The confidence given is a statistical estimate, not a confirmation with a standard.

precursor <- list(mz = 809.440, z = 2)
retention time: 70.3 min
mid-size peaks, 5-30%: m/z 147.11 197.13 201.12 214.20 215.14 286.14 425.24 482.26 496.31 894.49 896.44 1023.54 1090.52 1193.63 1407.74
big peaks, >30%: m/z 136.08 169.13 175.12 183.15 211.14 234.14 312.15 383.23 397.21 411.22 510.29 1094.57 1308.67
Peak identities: y1 +K = 147.11, y2 +S = 234.14, y3 +Y = 397.21, y4 +I = 510.29, y8 = 894.49, y9 +E = 1023.54, y10 +A = 1094.57, y11 +V = 1193.63, y12 +D = 1308.67, y13 +V = 1407.74, b2 +IP = 211.14, b4 +VD = 425.24, b9 = 896.44, a2 = 183.15, int. PV-CO = 169.13, int. PV = 197.13, int. DVA = 286.14, int. PVD = 312.15, int. PVDV = 411.22, int. PVDVA = 482.26, immonium Y = 136.08
Likeliest peptide: IPVDVAEGDLVIYSK
ID confidence: 99%
Not ruled out: none in contention
Monoisotopic mass: 1616.8661 Da | Observed mass: 1616.865 Da | Order taken from the database: I1-P2, G8-D9, L10-V11

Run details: Sample details: organism: Homo sapiens (ancient); material: dental calculus; extract: demineralized, SP3 protein extraction. Protein digestion was performed with trypsin. For these measurements the instrument was Q Exactive.